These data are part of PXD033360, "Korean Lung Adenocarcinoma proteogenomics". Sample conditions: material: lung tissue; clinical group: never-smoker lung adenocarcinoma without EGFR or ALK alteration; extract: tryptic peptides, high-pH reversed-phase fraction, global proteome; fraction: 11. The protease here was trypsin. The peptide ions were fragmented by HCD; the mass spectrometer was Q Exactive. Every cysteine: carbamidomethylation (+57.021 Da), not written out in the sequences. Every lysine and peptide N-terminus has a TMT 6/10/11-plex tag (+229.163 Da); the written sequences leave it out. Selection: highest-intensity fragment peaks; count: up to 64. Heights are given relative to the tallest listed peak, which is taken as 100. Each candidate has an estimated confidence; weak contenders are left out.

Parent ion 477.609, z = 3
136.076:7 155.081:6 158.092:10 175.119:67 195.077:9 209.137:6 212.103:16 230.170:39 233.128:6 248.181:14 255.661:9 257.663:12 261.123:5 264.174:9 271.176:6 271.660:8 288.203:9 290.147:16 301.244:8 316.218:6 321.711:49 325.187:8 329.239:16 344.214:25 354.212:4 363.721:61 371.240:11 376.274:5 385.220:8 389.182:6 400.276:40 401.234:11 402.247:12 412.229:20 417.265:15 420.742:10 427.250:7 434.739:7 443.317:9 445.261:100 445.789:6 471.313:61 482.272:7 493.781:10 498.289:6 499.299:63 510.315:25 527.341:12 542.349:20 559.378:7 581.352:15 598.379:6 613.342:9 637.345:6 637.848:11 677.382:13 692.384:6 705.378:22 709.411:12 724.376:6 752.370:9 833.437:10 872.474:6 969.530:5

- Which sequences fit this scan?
  #1 NTPYQAPVRR | 99%

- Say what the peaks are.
  136.076: immonium Y
158.092: y1-NH3
175.119: y1
230.170: whole tag
233.128: int(PY-CO)
255.661: y4-NH3++
261.123: int(PY)
264.174: y4++
316.218: a1
344.214: b1
363.721: y6++
389.182: int(PYQ)
417.265: a2
427.250: b2-H2O
445.261: b2
493.781: y8++
510.315: y4-NH3
527.341: y4
581.352: y5-NH3
598.379: y5
677.382: a4
705.378: b4
709.411: y6-NH3
833.437: b5
872.474: y7-NH3
969.530: y8-NH3

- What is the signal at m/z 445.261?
  That peak, m/z 445.261, is b2: the first 2 residues (NT), charge 1+.

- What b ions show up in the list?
  b1, b2, b4 and b5.